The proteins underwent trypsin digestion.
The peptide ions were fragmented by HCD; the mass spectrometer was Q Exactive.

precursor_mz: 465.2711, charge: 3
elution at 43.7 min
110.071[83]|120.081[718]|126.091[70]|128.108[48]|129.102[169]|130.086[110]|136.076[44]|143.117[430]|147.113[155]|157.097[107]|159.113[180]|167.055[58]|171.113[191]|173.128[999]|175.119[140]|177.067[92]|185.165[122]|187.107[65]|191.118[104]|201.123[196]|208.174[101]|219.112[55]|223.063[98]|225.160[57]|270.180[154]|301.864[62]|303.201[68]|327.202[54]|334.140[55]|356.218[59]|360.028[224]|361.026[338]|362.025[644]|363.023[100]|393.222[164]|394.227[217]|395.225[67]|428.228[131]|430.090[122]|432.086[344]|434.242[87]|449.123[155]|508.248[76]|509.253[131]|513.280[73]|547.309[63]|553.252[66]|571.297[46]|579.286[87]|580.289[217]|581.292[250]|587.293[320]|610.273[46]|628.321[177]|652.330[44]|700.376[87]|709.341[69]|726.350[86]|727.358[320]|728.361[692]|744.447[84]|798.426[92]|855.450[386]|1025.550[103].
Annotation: 110.071 -> immonium H, 129.102 -> a2, 130.086 -> y1-NH3, 147.113 -> y1, 157.097 -> b2, 270.180 -> b3, 303.201 -> y3, 428.228 -> y9^2, 434.242 -> y4, 513.280 -> y11^2, 571.297 -> y5, 628.321 -> y6, 798.426 -> y8, 855.450 -> y9, 1025.550 -> y11
Best hit: VGIVGLGGLGHMGVK
Posterior probability: 99%
Close rivals: n/a
Bonds covered: 10 of 14
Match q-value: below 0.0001
Neutral mass: 1392.791 Da
Residues the ladder does not order: V1-G2, G5-L6, G8-L9, G13-V14